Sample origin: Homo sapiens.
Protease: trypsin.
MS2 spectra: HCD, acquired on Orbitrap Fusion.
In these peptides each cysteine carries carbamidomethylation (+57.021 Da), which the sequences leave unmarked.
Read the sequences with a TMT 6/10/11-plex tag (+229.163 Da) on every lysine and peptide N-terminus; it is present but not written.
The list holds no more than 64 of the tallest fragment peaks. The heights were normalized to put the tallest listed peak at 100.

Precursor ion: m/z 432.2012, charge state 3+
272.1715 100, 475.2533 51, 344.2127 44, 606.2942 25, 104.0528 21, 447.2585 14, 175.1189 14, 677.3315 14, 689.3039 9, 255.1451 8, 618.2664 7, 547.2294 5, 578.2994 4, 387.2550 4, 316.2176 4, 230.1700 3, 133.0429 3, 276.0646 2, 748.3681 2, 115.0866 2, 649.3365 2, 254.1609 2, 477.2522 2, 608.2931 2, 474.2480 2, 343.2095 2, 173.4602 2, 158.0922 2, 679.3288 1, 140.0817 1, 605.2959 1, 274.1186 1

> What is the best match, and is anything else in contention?
NMMAACDPR
Probability: 0.99

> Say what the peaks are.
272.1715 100 y2, 475.2533 51 b2, 344.2127 44 b1, 606.2942 25 b3, 104.0528 21 imm. M, 447.2585 14 a2, 175.1189 14 y1, 677.3315 14 b4, 689.3039 9 y6, 255.1451 8 y2-17, 618.2664 7 y5, 547.2294 5 y4, 578.2994 4 a3, 387.2550 4 ?, 316.2176 4 a1, 230.1700 3 whole tag, 133.0429 3 imm. C(cam), 276.0646 2 internal-CD, 748.3681 2 b5, 115.0866 2 ?, 649.3365 2 a4, 254.1609 2 y2-18, 477.2522 2 ?, 608.2931 2 ?, 474.2480 2 ?, 343.2095 2 ?, 173.4602 2 ?, 158.0922 2 y1-17, 679.3288 1 ?, 140.0817 1 ?, 605.2959 1 ?, 274.1186 1 y4(2+)

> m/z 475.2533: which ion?
The ion b2 accounts for m/z 475.2533: the first 2 residues (NM), charge 1+.

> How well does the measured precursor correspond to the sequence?
The expected m/z is 432.2016, making the error -1.0 ppm.